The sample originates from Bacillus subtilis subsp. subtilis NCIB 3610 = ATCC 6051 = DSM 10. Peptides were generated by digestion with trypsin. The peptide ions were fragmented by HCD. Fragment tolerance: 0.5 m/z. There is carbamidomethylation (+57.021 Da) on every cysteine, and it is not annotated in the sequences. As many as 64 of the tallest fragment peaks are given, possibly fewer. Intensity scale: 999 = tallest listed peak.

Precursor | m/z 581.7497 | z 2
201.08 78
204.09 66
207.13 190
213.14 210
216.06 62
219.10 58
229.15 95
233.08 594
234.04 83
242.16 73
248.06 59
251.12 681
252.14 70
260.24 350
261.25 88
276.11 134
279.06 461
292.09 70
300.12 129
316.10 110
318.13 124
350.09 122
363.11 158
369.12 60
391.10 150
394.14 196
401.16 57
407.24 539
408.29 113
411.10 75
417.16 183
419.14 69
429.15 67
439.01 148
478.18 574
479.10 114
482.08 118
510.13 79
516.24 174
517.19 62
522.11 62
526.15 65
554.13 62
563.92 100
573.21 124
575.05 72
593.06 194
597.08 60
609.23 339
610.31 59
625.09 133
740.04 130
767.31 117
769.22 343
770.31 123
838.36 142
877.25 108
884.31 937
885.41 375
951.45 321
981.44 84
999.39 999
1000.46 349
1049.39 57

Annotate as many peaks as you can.
m/z 260.24: y2
m/z 407.24: y3
m/z 478.18: y4
m/z 609.23: y5
m/z 769.22: y6
m/z 884.31: y7
m/z 999.39: y8
m/z 279.06: b2
m/z 394.14: b3
m/z 554.13: b4
m/z 242.16: y2-H2O
m/z 981.44: y8-H2O
m/z 251.12: a2
m/z 526.15: a4
m/z 408.29: y3 isotope
m/z 479.10: y4 isotope
m/z 610.31: y5 isotope
m/z 770.31: y6 isotope
m/z 885.41: y7 isotope
m/z 1000.46: y8 isotope

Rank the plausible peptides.
1. YDDCMAFLK, probability 0.99